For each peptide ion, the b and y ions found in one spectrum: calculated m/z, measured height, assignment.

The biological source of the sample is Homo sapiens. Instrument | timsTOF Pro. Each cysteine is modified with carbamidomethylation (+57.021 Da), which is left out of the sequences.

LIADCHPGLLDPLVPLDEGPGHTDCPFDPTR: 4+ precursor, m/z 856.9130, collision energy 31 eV
373.22 / 43 <y3>
603.30 / 92 <b11²⁺>
651.83 / 37 <b12²⁺>
700.31 / 52 <y12²⁺>
708.37 / 85 <b13²⁺>
732.37 / 49 <y6>
757.91 / 75 <b14²⁺>
850.85 / 42 <y15²⁺>
955.92 / 100 <y17²⁺>
1005.45 / 39 <y18²⁺>
1007.43 / 22 <y8>
1090.56 / 40 <b21²⁺>
1090.57 / 33 <b10>
1108.47 / 26 <y9>
1110.52 / 41 <y20²⁺>
1168.04 / 63 <y21²⁺>
1205.60 / 77 <b11>
1514.80 / 30 <b14>

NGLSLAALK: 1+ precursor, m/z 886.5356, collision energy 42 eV
331.23 / 95 <y3>
402.27 / 50 <y4>
515.36 / 95 <y5>
556.31 / 80 <b6>
602.39 / 100 <y6>
627.35 / 88 <b7>
715.47 / 36 <y7>
740.43 / 66 <b8>

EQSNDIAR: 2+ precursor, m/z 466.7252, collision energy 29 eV
359.24 / 41 <y3>
474.27 / 16 <y4>
588.31 / 39 <y5>
675.34 / 100 <y6>
803.40 / 19 <y7>

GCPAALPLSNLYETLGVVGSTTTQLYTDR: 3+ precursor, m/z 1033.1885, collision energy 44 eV
386.15 / 65 <b4>
391.19 / 59 <y3>
457.19 / 44 <b5>
554.26 / 69 <y4>
570.27 / 100 <b6>
593.29 / 20 <y10²⁺>
667.32 / 77 <b7>
667.34 / 33 <y5>
671.34 / 37 <y12²⁺>
749.38 / 54 <y14²⁺>
780.41 / 87 <b8>
795.40 / 20 <y6>
856.45 / 88 <y16²⁺>
896.45 / 76 <y7>
997.49 / 46 <y8>
1094.57 / 52 <b11>
1098.54 / 15 <y9>
1185.57 / 37 <y10>
1242.60 / 38 <y11>
1264.65 / 81 <y23²⁺>
1341.66 / 24 <y12>

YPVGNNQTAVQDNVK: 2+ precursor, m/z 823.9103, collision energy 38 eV
360.19 / 53 <b3>
360.22 / 100 <y3>
417.21 / 53 <b4>
531.26 / 52 <b5>
603.31 / 37 <y5>
702.38 / 39 <y6>
773.36 / 33 <b7>
773.42 / 6 <y7>
874.41 / 59 <b8>
874.46 / 31 <y8>
1116.56 / 34 <y10>
1287.63 / 24 <y12>

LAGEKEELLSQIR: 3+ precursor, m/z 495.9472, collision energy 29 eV
288.20 / 52 <y2>
416.26 / 39 <y3>
499.29 / 41 <b5>
503.29 / 100 <y4>
616.38 / 71 <y5>
622.85 / 55 <y10²⁺>
628.33 / 58 <b6>
651.36 / 52 <y11²⁺>
686.88 / 61 <y12²⁺>
729.46 / 18 <y6>
757.37 / 56 <b7>
858.50 / 43 <y7>
870.46 / 42 <b8>
987.55 / 73 <y8>
1115.64 / 25 <y9>

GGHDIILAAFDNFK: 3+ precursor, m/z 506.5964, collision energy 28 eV
294.18 / 54 <y2>
367.14 / 100 <b4>
480.22 / 42 <b5>
523.25 / 32 <y4>
593.30 / 47 <b6>
670.32 / 49 <y5>
706.39 / 18 <b7>
741.36 / 38 <y6>
777.43 / 64 <b8>
812.39 / 45 <y7>
848.46 / 47 <b9>
925.48 / 29 <y8>

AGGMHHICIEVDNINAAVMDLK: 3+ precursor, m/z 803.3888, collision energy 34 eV
375.22 / 51 <y3>
432.68 / 91 <b8²⁺>
454.19 / 58 <b5>
489.23 / 96 <b9²⁺>
506.26 / 28 <y4>
553.75 / 54 <b10²⁺>
591.25 / 40 <b6>
603.28 / 59 <b11²⁺>
605.33 / 60 <y5>
651.84 / 61 <y12²⁺>
660.79 / 52 <b12²⁺>
676.37 / 28 <y6>
704.33 / 51 <b7>
717.82 / 88 <b13²⁺>
747.41 / 100 <y7>
772.90 / 57 <y14²⁺>
774.36 / 61 <b14²⁺>
861.45 / 49 <y8>
864.36 / 75 <b8>
866.90 / 58 <b16²⁺>
902.42 / 45 <b17²⁺>
974.53 / 69 <y9>
977.44 / 39 <b9>
1074.98 / 80 <b20²⁺>
1088.58 / 33 <y10>
1106.49 / 36 <b10>
1203.60 / 27 <y11>
1205.56 / 32 <b11>
1302.67 / 37 <y12>
1320.58 / 37 <b12>
1431.71 / 56 <y13>
1434.63 / 44 <b13>
1547.71 / 29 <b14>

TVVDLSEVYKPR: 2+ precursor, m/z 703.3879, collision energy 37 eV
201.12 / 44 <b2>
400.27 / 39 <y3>
415.22 / 35 <b4>
563.33 / 42 <y4>
615.33 / 34 <b6>
662.40 / 66 <y5>
791.44 / 29 <y6>
878.47 / 100 <y7>
991.56 / 74 <y8>
1106.58 / 27 <y9>
1205.65 / 35 <y10>

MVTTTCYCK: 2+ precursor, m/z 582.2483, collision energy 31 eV
307.14 / 69 <y2>
332.16 / 100 <b3>
470.21 / 72 <y3>
630.24 / 57 <y4>
731.29 / 61 <y5>
832.33 / 33 <y6>
933.38 / 59 <y7>

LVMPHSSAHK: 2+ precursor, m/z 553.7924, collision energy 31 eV
213.16 / 72 <b2>
442.24 / 47 <y4>
529.27 / 100 <y5>
666.33 / 36 <y6>
763.38 / 52 <y7>
823.41 / 78 <b8>
894.43 / 60 <y8>
993.49 / 48 <y9>

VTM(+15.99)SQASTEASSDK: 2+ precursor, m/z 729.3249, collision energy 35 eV
349.17 / 67 <y3>
507.24 / 17 <y5>
563.25 / 29 <b5>
634.29 / 30 <b6>
636.28 / 17 <y6>
721.32 / 100 <b7>
737.33 / 51 <y7>
822.37 / 38 <b8>
824.36 / 24 <y8>
895.40 / 44 <y9>
951.41 / 29 <b9>
1023.46 / 15 <y10>
1110.49 / 21 <y11>
1257.53 / 33 <y12>

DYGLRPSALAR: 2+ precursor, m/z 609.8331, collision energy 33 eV
517.31 / 47 <y5>
614.36 / 100 <y6>
702.36 / 33 <b6>
860.43 / 49 <b8>
973.51 / 31 <b9>
1044.55 / 59 <b10>